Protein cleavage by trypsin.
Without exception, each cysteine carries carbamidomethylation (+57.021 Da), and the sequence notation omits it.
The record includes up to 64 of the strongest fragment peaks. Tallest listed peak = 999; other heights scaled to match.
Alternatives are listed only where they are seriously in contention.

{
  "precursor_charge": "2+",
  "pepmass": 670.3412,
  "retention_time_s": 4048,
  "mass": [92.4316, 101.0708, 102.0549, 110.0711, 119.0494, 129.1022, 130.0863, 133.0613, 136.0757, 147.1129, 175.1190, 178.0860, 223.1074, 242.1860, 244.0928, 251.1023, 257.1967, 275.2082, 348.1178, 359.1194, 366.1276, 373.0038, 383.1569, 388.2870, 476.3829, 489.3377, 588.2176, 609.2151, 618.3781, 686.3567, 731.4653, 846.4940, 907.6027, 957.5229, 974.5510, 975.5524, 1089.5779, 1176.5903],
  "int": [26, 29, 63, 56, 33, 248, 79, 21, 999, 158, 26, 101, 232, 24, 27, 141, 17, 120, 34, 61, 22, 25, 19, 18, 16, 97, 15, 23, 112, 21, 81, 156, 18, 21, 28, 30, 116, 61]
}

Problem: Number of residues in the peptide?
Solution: 11 residues long.

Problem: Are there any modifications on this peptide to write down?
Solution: None to report.

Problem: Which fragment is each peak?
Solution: immonium Q = 101.07, immonium E = 102.05, y1-H2O = 129.10, y1-NH3 = 130.09, immonium Y = 136.08, y1 = 147.11, a2 = 223.11, int(LK) = 242.19, int(DQ) = 244.09, b2 = 251.10, y2-H2O = 257.20, y2 = 275.21, b3-H2O = 348.12, int(DQD) = 359.12, b3 = 366.13, y3 = 388.29, y4 = 489.34, b5 = 609.22, y5 = 618.38, y6 = 731.47, y7 = 846.49, y8-NH3 = 957.52, y8 = 974.55, y8 13C = 975.55, y9 = 1089.58

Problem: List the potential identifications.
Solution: YSDQDIETLKK
P(correct): 99%